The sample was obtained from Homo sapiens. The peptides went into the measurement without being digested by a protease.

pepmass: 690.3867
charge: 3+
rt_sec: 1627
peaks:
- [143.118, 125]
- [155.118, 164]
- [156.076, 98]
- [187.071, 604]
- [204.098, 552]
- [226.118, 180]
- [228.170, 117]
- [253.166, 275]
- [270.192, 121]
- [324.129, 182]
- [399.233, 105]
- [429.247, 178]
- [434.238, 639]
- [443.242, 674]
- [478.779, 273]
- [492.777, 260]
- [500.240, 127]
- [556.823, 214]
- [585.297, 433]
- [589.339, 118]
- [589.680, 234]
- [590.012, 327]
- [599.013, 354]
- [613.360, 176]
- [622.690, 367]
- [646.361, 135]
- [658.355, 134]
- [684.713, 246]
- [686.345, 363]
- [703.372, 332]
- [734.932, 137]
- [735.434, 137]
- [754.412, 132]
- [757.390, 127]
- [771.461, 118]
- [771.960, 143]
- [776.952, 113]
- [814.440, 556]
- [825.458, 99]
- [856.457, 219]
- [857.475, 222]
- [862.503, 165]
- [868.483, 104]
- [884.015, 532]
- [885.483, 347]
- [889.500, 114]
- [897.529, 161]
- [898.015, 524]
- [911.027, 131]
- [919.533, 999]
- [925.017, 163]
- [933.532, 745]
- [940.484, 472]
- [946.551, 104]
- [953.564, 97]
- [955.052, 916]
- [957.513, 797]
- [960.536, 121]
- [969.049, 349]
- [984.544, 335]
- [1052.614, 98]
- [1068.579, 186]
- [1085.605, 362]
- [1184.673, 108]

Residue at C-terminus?
Asparagine (N)

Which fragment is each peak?
y2 +AN 204.098 | y6 500.240 | y8 +RT 757.390 | y9 +V 856.457 | y10 +T 957.513 | y11 +K 1085.605 | y12 +V 1184.673 | b2 +LR 270.192 | b3 +E 399.233 | b5 +GE 585.297 | b6 +T 686.345 | b7 +K 814.440 | b8 +A 885.483 | b8++ 443.242 | b9 +V 984.544 | b9++ 492.777 | b10++ +K 556.823 | b13++ +TVR 734.932 | b16++ +TPG 862.503 | b17++ +A 898.015 | b18++ +A 933.532 | b19++ +A 969.049 | y2-NH3 187.071 | y10-NH3 940.484 | y11-NH3 1068.579 | b2-NH3 253.166 | b8-H2O++ 434.238 | b14-NH3++ 776.952 | b15-NH3++ 825.458 | b17-NH3++ 889.500 | b18-NH3++ 925.017 | b19-NH3++ 960.536 | a6 658.355 | precursor-NH3+++ 684.713 | int PGA 226.118 | int VK 228.170 | b13++ isotope 735.434

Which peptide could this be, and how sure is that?
LREGETKAVKTVRTPGAAAN, secure

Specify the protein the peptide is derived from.
Alpha-1B-glycoprotein (A1BG, P04217), residues 435 to 454.